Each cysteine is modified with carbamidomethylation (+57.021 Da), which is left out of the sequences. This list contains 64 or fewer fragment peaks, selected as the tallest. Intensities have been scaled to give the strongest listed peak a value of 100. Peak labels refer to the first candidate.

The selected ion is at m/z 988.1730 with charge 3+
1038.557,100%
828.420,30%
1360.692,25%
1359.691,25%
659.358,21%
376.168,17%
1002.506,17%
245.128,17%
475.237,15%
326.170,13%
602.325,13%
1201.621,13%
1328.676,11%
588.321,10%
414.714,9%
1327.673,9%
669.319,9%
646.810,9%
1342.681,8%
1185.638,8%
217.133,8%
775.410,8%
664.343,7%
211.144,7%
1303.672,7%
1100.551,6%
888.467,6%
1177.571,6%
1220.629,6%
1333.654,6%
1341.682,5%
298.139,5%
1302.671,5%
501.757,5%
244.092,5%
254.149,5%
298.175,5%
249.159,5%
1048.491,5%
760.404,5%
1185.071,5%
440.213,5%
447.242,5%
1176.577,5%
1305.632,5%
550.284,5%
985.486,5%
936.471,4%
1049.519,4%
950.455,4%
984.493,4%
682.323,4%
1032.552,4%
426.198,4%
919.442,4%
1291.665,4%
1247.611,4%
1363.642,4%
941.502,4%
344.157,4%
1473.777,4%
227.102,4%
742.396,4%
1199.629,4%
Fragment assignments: {"602.325": "y5", "828.420": "y7", "414.714": "y7(2+)", "941.502": "y8", "1038.557": "y9", "1201.621": "y10", "1302.671": "y11", "1359.691": "y12", "245.128": "b2", "376.168": "b3", "475.237": "b4", "588.321": "b5", "659.358": "b6", "760.404": "b7", "888.467": "b8", "1002.506": "b9", "1327.673": "b12", "1341.682": "y12-H2O", "742.396": "b7-H2O", "984.493": "b9-H2O", "985.486": "b9-NH3", "217.133": "a2", "447.242": "a4", "211.144": "internal PL", "227.102": "internal PE", "298.139": "internal PEA", "326.170": "internal PVE", "344.157": "internal TQN", "426.198": "internal PEAQ", "440.213": "internal NPVE", "1303.672": "y11 M+1", "1328.676": "b12 M+1", "1342.681": "y12-H2O M+1", "1360.692": "y12 M+1"}
ID: PFMVLATQNPVEYLGTYPLPEAQLDR
Certainty: confident
Mods: none | Chemical formula: C136H208N32O40S | Mass error: +0.9 ppm | Share of listed intensity explained: 74% | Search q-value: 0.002 | From protein: ATPase associated with various cellular activities AAA_3 (Cthe_1054, A3DEA7) | Species: Acetivibrio thermocellus

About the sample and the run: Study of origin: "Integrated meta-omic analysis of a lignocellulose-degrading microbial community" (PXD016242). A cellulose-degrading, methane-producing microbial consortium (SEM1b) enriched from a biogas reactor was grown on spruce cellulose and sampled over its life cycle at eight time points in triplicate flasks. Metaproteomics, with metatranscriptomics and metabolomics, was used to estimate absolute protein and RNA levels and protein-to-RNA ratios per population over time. Experimental condition: organism: SEM1b microbial consortium (Ruminiclostridium thermocellum, Coprothermobacter proteolyticus, Methanothermobacter thermautotrophicus and others); material: cells from culture; medium: spruce cellulose medium; time: 13 h. The protease used was trypsin. Instrument = Q Exactive; fragmentation = HCD.